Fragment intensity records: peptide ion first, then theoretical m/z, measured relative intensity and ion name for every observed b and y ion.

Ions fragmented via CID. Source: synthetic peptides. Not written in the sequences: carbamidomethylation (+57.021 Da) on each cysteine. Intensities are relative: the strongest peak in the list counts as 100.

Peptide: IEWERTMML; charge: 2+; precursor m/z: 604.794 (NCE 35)
243.134 , 16.7 "b2"
263.142 , 16.6 "y2"
326.169 , 1.7 "y5(2+)"
390.691 , 1.1 "y6(2+)"
394.183 , 2.9 "y3"
408.206 , 0.3 "b6(2+)"
429.213 , 2.9 "b3"
473.726 , 30.6 "b7(2+)"
483.730 , 19.1 "y7(2+)"
495.231 , 5.5 "y4"
539.246 , 100.0 "b8(2+)"
548.252 , 20.4 "y8(2+)"
558.256 , 5.8 "b4"
651.332 , 5.4 "y5"
714.357 , 7.4 "b5"
780.374 , 7.7 "y6"
815.405 , 7.7 "b6"
946.445 , 35.0 "b7"
966.454 , 41.6 "y7"
1077.486 , 15.5 "b8"
1095.496 , 2.1 "y8"

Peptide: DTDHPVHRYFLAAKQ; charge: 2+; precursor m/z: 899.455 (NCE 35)
275.171 , 1.6 "y2"
332.109 , 0.4 "b3"
346.208 , 2.0 "y3"
417.246 , 2.3 "y4"
469.168 , 6.7 "b4"
530.330 , 2.6 "y5"
561.260 , 1.6 "b9(2+)"
566.221 , 1.4 "b5"
567.314 , 0.6 "y9(2+)"
616.849 , 1.0 "y10(2+)"
634.794 , 3.4 "b10(2+)"
665.289 , 9.3 "b6"
665.375 , 9.3 "y11(2+)"
677.398 , 2.7 "y6"
691.336 , 4.9 "b11(2+)"
726.855 , 19.8 "b12(2+)"
733.904 , 100.0 "y12(2+)"
762.373 , 23.4 "b13(2+)"
791.418 , 3.2 "y13(2+)"
802.348 , 4.2 "b7"
826.421 , 95.4 "b14(2+)"
840.461 , 3.0 "y7"
841.942 , 32.0 "y14(2+)"
958.449 , 2.9 "b8"
996.562 , 7.0 "y8"
1121.512 , 5.0 "b9"
1133.621 , 8.6 "y9"
1232.690 , 4.0 "y10"
1268.581 , 5.7 "b10"
1329.743 , 15.7 "y11"
1381.665 , 6.9 "b11"
1452.702 , 6.5 "b12"
1523.739 , 7.7 "b13"
1651.834 , 0.3 "b14"

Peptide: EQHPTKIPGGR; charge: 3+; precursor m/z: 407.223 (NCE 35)
145.085 , 0.1 "y3(2+)"
175.119 , 1.4 "y1"
193.611 , 45.8 "y4(2+)"
198.087 , 0.2 "b3(2+)"
232.140 , 0.6 "y2"
246.614 , 0.2 "b4(2+)"
250.153 , 10.2 "y5(2+)"
258.108 , 2.3 "b2"
289.162 , 13.7 "y3"
297.138 , 0.2 "b5(2+)"
314.200 , 1.5 "y6(2+)"
361.185 , 1.4 "b6(2+)"
364.724 , 3.1 "y7(2+)"
386.215 , 100.0 "y4"
395.167 , 22.0 "b3"
413.251 , 26.2 "y8(2+)"
417.727 , 7.5 "b7(2+)"
466.253 , 0.9 "b8(2+)"
481.780 , 16.0 "y9(2+)"
492.220 , 0.5 "b4"
494.764 , 0.6 "b9(2+)"
499.299 , 5.4 "y5"
523.275 , 0.7 "b10(2+)"
545.809 , 0.8 "y10(2+)"
593.268 , 0.5 "b5"
627.394 , 1.1 "y6"
721.363 , 3.0 "b6"
728.441 , 0.6 "y7"
825.494 , 0.1 "y8"
834.447 , 2.3 "b7"

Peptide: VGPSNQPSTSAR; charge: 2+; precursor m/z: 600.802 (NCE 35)
175.119 , 0.4 "y1"
246.156 , 0.7 "y2"
254.150 , 0.2 "b3"
309.664 , 0.1 "y6(2+)"
333.188 , 2.6 "y3"
341.182 , 0.9 "b4"
373.693 , 0.1 "y7(2+)"
430.715 , 0.3 "y8(2+)"
434.236 , 2.5 "y4"
455.225 , 3.9 "b5"
474.231 , 0.3 "y9(2+)"
521.268 , 2.4 "y5"
522.757 , 100.0 "y10(2+)"
551.268 , 26.4 "y11(2+)"
583.283 , 11.3 "b6"
618.321 , 68.5 "y6"
680.336 , 0.4 "b7"
746.379 , 13.0 "y7"
767.368 , 0.5 "b8"
860.422 , 8.0 "y8"
868.416 , 0.7 "b9"
947.454 , 3.3 "y9"
955.448 , 0.4 "b10"
1026.485 , 1.0 "b11"
1044.507 , 1.1 "y10"
1101.528 , 0.4 "y11"

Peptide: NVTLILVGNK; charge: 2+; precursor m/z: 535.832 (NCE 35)
214.119 , 24.9 "b2"
261.156 , 3.8 "y2"
315.166 , 4.6 "b3"
318.177 , 17.4 "y3"
378.753 , 0.1 "y7(2+)"
417.246 , 17.8 "y4"
428.250 , 6.7 "b4"
429.276 , 2.6 "y8(2+)"
478.811 , 1.7 "y9(2+)"
530.330 , 11.0 "y5"
541.334 , 5.0 "b5"
643.414 , 18.6 "y6"
654.419 , 12.5 "b6"
753.487 , 19.5 "b7"
756.498 , 14.3 "y7"
810.508 , 3.5 "b8"
857.545 , 100.0 "y8"
924.551 , 2.1 "b9"
956.614 , 0.3 "y9"

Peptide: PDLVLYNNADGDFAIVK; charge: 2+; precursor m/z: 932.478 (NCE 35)
326.171 , 19.6 "b3"
359.265 , 6.0 "y3"
425.239 , 17.0 "b4"
430.302 , 6.1 "y4"
432.727 , 0.1 "y8(2+)"
468.245 , 0.2 "y9(2+)"
525.267 , 0.6 "y10(2+)"
538.324 , 20.3 "b5"
577.371 , 18.0 "y5"
663.820 , 1.1 "y12(2+)"
692.398 , 3.0 "y6"
701.387 , 28.1 "b6"
720.362 , 2.9 "y13(2+)"
749.419 , 28.0 "y7"
769.896 , 3.0 "y14(2+)"
815.430 , 10.2 "b7"
826.438 , 6.4 "y15(2+)"
864.446 , 24.6 "y8"
883.952 , 1.0 "y16(2+)"
935.483 , 1.2 "y9"
1000.510 , 4.9 "b9"
1049.526 , 34.1 "y10"
1115.537 , 17.5 "b10"
1163.569 , 76.4 "y11"
1172.558 , 1.1 "b11"
1287.585 , 17.2 "b12"
1326.632 , 100.0 "y12"
1434.654 , 4.8 "b13"
1439.717 , 75.8 "y13"
1505.691 , 11.1 "b14"
1538.785 , 10.0 "y14"
1618.775 , 14.9 "b15"
1651.869 , 1.1 "y15"
1717.843 , 10.3 "b16"
1766.896 , 0.6 "y16"

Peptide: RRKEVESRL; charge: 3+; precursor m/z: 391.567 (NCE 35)
132.102 , 10.3 "y1"
157.108 , 8.2 "b2(2+)"
188.121 , 0.5 "y3(2+)"
221.156 , 84.0 "b3(2+)"
252.642 , 1.7 "y4(2+)"
285.677 , 46.9 "b4(2+)"
288.203 , 5.1 "y2"
302.177 , 3.5 "y5(2+)"
313.210 , 43.1 "b2"
335.211 , 35.5 "b5(2+)"
375.235 , 100.0 "y3"
399.733 , 94.9 "b6(2+)"
430.745 , 12.4 "y7(2+)"
441.304 , 3.4 "b3"
443.249 , 11.4 "b7(2+)"
504.278 , 55.5 "y4"
508.796 , 8.3 "y8(2+)"
521.299 , 25.2 "b8(2+)"
570.347 , 1.8 "b4"
603.346 , 56.0 "y5"
669.415 , 4.0 "b5"
732.389 , 10.2 "y6"
860.484 , 7.0 "y7"
885.490 , 0.1 "b7"

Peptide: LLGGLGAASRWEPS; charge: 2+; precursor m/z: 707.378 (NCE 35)
203.103 , 9.0 "y2"
227.175 , 0.7 "b2"
284.197 , 0.5 "b3"
332.145 , 2.0 "y3"
341.218 , 3.1 "b4"
448.769 , 0.8 "b10(2+)"
452.220 , 0.3 "y8(2+)"
454.302 , 4.9 "b5"
511.324 , 1.4 "b6"
518.225 , 2.1 "y4"
537.272 , 1.2 "y10(2+)"
541.809 , 2.9 "b11(2+)"
582.361 , 3.7 "b7"
594.294 , 2.9 "y12(2+)"
606.330 , 34.2 "b12(2+)"
650.836 , 0.8 "y13(2+)"
653.398 , 3.7 "b8"
654.857 , 9.8 "b13(2+)"
674.326 , 5.0 "y5"
740.430 , 1.7 "b9"
761.358 , 12.1 "y6"
832.395 , 13.2 "y7"
896.531 , 9.0 "b10"
903.432 , 4.9 "y8"
960.453 , 22.7 "y9"
1073.537 , 1.9 "y10"
1082.611 , 13.3 "b11"
1130.559 , 0.9 "y11"
1187.580 , 4.9 "y12"
1211.653 , 100.0 "b12"
1300.664 , 0.1 "y13"

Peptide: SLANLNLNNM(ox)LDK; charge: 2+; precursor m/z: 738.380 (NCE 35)
262.140 , 6.0 "y2"
272.160 , 3.7 "b3"
375.224 , 8.1 "y3"
386.203 , 7.2 "b4"
432.218 , 0.2 "y7(2+)"
489.240 , 1.1 "y8(2+)"
499.287 , 24.0 "b5"
522.259 , 9.8 "y4"
545.782 , 4.1 "y9(2+)"
602.803 , 13.5 "y10(2+)"
613.330 , 12.6 "b6"
636.302 , 23.0 "y5"
638.322 , 57.4 "y11(2+)"
694.864 , 2.6 "y12(2+)"
726.414 , 16.2 "b7"
750.345 , 60.7 "y6"
840.457 , 5.3 "b8"
863.429 , 48.3 "y7"
954.500 , 3.2 "b9"
977.472 , 100.0 "y8"
1090.556 , 27.3 "y9"
1101.536 , 4.9 "b10"
1204.599 , 17.0 "y10"
1214.620 , 7.3 "b11"
1275.636 , 8.0 "y11"
1329.647 , 12.1 "b12"
1388.720 , 0.1 "y12"

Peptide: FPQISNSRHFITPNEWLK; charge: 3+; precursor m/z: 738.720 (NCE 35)
245.128 , 4.9 "b2"
260.197 , 4.7 "y2"
288.163 , 1.7 "y4(2+)"
345.184 , 2.1 "y5(2+)"
373.187 , 9.0 "b3"
444.235 , 4.8 "y7(2+)"
446.276 , 11.8 "y3"
465.743 , 1.6 "b8(2+)"
486.271 , 8.2 "b4"
534.273 , 21.8 "b9(2+)"
573.303 , 8.1 "b5"
574.311 , 5.1 "y9(2+)"
575.319 , 7.2 "y4"
607.807 , 22.7 "b10(2+)"
642.840 , 9.4 "y10(2+)"
664.349 , 35.8 "b11(2+)"
687.346 , 4.0 "b6"
714.873 , 27.3 "b12(2+)"
764.407 , 4.5 "y12(2+)"
774.378 , 1.1 "b7"
786.414 , 26.1 "y6"
820.421 , 3.9 "b14(2+)"
821.428 , 18.1 "y13(2+)"
864.944 , 99.6 "y14(2+)"
884.942 , 15.9 "b15(2+)"
887.462 , 37.2 "y7"
921.487 , 92.6 "y15(2+)"
930.479 , 15.9 "b8"
977.982 , 42.4 "b16(2+)"
985.516 , 100.0 "y16(2+)"
1000.546 , 29.7 "y8"
1034.042 , 12.6 "y17(2+)"
1034.524 , 52.6 "b17(2+)"
1067.538 , 8.2 "b9"
1147.615 , 9.2 "y9"
1214.607 , 1.6 "b10"
1284.674 , 3.2 "y10"
1327.691 , 1.8 "b11"
1428.738 , 2.7 "b12"

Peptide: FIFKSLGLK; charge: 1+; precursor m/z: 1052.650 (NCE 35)
317.218 , 1.8 "y3"
408.228 , 6.4 "b3"
430.302 , 10.3 "y4"
517.334 , 52.4 "y5"
536.323 , 9.6 "b4"
623.355 , 23.3 "b5"
645.429 , 18.7 "y6"
736.439 , 34.1 "b6"
792.498 , 37.5 "y7"
793.461 , 27.4 "b7"
905.582 , 4.9 "y8"
906.545 , 100.0 "b8"